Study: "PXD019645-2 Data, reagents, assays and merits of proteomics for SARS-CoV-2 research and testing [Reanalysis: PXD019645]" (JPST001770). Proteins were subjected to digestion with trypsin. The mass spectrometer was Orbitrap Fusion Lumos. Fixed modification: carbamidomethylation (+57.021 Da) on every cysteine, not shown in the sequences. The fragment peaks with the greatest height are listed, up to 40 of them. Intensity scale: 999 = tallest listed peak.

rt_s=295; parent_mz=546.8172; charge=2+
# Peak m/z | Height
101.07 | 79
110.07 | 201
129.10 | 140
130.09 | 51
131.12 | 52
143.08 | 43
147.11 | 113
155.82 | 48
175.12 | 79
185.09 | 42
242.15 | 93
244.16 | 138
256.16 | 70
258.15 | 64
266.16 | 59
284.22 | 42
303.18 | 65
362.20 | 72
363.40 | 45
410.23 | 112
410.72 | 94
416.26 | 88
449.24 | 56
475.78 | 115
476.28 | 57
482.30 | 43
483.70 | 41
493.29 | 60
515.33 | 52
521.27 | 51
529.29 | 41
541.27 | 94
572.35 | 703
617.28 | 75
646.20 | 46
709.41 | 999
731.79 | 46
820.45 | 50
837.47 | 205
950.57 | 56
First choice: AALQHGVIAGR - 0.99
Mods: none; Calculated monoisotopic mass: 1091.6200 Da; Cleavages seen: 8 of 10
What each peak is: 709.41: y7 | 572.35: y6 | 837.47: y8 | 110.07: H immonium | 475.78: y9(2+) | 410.72: y8-NH3(2+) | 242.15: int(LQ) | 416.26: y4 | 175.12: y1 | 101.07: Q immonium | 256.16: b3 | 303.18: y3 | 515.33: y5 | 143.08: b2